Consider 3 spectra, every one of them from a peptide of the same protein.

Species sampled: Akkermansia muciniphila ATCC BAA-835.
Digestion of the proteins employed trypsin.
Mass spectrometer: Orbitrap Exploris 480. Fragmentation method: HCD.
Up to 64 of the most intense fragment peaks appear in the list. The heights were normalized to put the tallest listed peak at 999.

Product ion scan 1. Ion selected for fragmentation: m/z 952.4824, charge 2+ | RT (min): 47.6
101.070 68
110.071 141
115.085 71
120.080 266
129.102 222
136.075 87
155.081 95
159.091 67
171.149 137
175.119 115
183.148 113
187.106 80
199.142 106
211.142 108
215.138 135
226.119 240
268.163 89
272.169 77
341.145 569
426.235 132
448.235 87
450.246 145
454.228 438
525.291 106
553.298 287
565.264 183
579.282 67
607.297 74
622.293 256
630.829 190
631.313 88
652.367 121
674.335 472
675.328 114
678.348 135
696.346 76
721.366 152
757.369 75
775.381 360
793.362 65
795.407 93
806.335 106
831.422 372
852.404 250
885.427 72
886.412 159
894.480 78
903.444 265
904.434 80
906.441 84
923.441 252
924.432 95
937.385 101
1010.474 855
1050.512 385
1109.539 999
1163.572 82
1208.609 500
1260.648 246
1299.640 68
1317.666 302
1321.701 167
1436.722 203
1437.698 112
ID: ELPQDLVVSAMVGDFQR, 99%
Labelled peaks: 175.119: y1; 450.246: y3; 622.293: y5; 721.366: y6; 852.404: y7; 923.441: y8; 1010.474: y9; 1109.539: y10; 1208.609: y11; 1321.701: y12; 1436.722: y13; 831.422: y15^2; 678.348: b6-H2O; 1437.698: b14-NH3; 215.138: a2; 183.148: int(LP-CO); 187.106: int(VS); 211.142: int(LP); 226.119: int(PQ); 341.145: int(PQD); 454.228: int(LPQD); 553.298: int(PQDLV); 652.367: int(PQDLVV); 101.070: Imm-Q; 120.080: Imm-F
Likely interfering peptide: VVSSAYADLGFDVDVGPLFQTPEETAK (3+), giving 199.142: b2; 674.335: y6; 775.381: y7; 903.444: y8; 1050.512: y9; 1260.648: y11; 1317.666: y12

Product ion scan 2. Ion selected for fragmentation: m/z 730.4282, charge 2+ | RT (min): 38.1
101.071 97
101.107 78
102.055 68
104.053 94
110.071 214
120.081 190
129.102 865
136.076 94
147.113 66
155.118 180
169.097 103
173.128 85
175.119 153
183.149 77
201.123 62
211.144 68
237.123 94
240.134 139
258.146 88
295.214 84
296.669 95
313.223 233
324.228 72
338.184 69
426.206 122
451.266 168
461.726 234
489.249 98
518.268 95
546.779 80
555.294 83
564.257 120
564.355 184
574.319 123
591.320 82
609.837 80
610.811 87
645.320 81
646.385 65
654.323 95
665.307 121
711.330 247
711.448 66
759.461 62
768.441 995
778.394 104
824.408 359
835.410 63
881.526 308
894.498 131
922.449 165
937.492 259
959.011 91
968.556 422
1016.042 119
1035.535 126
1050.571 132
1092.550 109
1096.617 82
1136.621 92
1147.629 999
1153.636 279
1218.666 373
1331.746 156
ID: KLAPLLLFSGGMGR, 99%
Labelled peaks: 175.119: y1; 564.257: y6; 711.330: y7; 824.408: y8; 937.492: y9; 1050.571: y10; 1147.629: y11; 574.319: y11^2; 1218.666: y12; 609.837: y12^2; 1331.746: y13; 313.223: b3; 295.214: b3-H2O; 101.107: a1; 324.228: int(PLL); 104.053: Imm-M; 120.081: Imm-F
Likely interfering peptide: KEPVHMEALGQSLGFILYR (3+), giving 258.146: b2; 338.184: y2; 451.266: y3; 564.355: y4; 591.320: b5; 768.441: y6; 881.526: y7; 922.449: b8; 968.556: y8; 1035.535: b9; 1092.550: b10; 1096.617: y9; 1153.636: y10

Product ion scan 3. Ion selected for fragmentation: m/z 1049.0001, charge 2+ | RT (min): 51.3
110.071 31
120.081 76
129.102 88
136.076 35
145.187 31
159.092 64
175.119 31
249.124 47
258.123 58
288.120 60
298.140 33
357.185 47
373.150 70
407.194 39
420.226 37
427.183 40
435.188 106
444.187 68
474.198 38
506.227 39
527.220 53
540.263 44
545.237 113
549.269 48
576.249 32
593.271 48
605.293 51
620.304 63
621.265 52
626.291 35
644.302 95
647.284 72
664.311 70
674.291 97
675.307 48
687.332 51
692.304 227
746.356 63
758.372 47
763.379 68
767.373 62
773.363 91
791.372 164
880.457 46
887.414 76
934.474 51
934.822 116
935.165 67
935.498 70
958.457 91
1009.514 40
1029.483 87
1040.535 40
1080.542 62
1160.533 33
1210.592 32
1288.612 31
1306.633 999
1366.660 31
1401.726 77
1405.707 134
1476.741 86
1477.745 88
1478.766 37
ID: FTGEWAVPEAELFAEAAMK, 99%
Labelled peaks: 420.226: y4; 549.269: y5; 620.304: y6; 767.373: y7; 880.457: y8; 1009.514: y9; 1080.542: y10; 605.293: y11^2; 1306.633: y12; 1405.707: y13; 1476.741: y14; 249.124: b2; 435.188: b4; 621.265: b5; 692.304: b6; 791.372: b7; 129.102: y1-H2O; 1288.612: y12-H2O; 674.291: b6-H2O; 773.363: b7-H2O; 407.194: a4; 593.271: a5; 664.311: a6; 763.379: a7; 258.123: int(WA); 288.120: int(TGE); 298.140: int(PEA); 373.150: int(GEW); 427.183: int(PEAE); 444.187: int(GEWA); 474.198: int(TGEW); 540.263: int(PEAEL); 687.332: int(PEAELF); 120.081: Imm-F; 159.092: Imm-W; 1477.745: y14 13C

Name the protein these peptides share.
DUF218 domain-containing protein (Amuc_1773, B2UMN5).

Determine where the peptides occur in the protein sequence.
KLAPLLLFSGGMGR (47-60), FTGEWAVPEAELFAEAAMK (61-79), ELPQDLVVSAMVGDFQR (159-175).

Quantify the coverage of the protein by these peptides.
50 of its 220 residues (23%).